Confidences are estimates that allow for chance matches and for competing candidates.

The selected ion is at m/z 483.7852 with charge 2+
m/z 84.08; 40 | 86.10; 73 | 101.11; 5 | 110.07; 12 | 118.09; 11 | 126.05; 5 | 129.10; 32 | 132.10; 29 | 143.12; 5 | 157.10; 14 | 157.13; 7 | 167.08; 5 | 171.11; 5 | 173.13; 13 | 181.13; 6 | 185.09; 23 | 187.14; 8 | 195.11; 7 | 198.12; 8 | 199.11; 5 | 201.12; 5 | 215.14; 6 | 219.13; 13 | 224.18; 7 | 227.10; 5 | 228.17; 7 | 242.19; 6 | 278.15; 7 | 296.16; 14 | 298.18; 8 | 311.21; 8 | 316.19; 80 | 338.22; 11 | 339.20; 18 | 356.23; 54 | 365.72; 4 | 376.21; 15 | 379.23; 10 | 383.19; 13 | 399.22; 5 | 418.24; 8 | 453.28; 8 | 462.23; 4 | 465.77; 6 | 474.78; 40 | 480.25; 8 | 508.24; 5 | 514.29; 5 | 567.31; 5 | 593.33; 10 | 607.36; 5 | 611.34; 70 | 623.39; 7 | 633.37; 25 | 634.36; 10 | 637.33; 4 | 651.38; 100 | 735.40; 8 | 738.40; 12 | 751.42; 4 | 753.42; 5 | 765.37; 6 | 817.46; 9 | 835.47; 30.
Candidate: KLNPPTPSI
Match confidence: 0.99
Elemental formula: C44H75N11O13; Calculated mass: 965.5546 Da; Share of listed intensity explained: 75%; Cleavages seen: 6 of 8; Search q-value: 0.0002; Precursor neutral mass: 965.556 Da
Fragment annotation:
m/z 84.08; 40 imm. K-NH3 | 86.10; 73 imm. L/I | 101.11; 5 a1 | 110.07; 12 none | 118.09; 11 none | 126.05; 5 none | 129.10; 32 none | 132.10; 29 y1 | 143.12; 5 none | 157.10; 14 PS-CO internal | 157.13; 7 none | 167.08; 5 PS-H2O internal | 171.11; 5 PT-CO internal | 173.13; 13 none | 181.13; 6 none | 185.09; 23 PS internal | 187.14; 8 none | 195.11; 7 PP internal | 198.12; 8 none | 199.11; 5 PT internal | 201.12; 5 y2-H2O | 215.14; 6 none | 219.13; 13 y2 | 224.18; 7 b2-H2O | 227.10; 5 none | 228.17; 7 none | 242.19; 6 b2 | 278.15; 7 PPT-H2O internal | 296.16; 14 PPT internal | 298.18; 8 y3-H2O | 311.21; 8 none | 316.19; 80 y3 | 338.22; 11 b3-H2O | 339.20; 18 b3-NH3 | 356.23; 54 b3 | 365.72; 4 b7-H2O 2+ | 376.21; 15 none | 379.23; 10 none | 383.19; 13 none | 399.22; 5 y4-H2O | 418.24; 8 b8 2+ | 453.28; 8 b4 | 462.23; 4 none | 465.77; 6 none | 474.78; 40 prec-H2O 2+ | 480.25; 8 PPTPS internal | 508.24; 5 none | 514.29; 5 y5 | 567.31; 5 none | 593.33; 10 y6-H2O | 607.36; 5 none | 611.34; 70 y6 | 623.39; 7 a6 | 633.37; 25 b6-H2O | 634.36; 10 none | 637.33; 4 none | 651.38; 100 b6 | 735.40; 8 none | 738.40; 12 none | 751.42; 4 none | 753.42; 5 none | 765.37; 6 none | 817.46; 9 b8-H2O | 835.47; 30 b8.

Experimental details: The sample analysed here came from Homo sapiens. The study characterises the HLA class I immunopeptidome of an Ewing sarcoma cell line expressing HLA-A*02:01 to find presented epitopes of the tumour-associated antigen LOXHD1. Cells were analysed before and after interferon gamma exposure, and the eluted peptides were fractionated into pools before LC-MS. Conditions of this sample: run type: fraction series; strain: SK-N-MC expressing HLA-A*02:01; material: cells; health: Ewing sarcoma; treatment: interferon gamma; dose: 100 IU/mL; time: 24 h; extract: HLA class I peptides (bb7.2 immunoprecipitation); fraction: 6. No protease step here; the peptides were measured undigested. Setup: Orbitrap Fusion, HCD.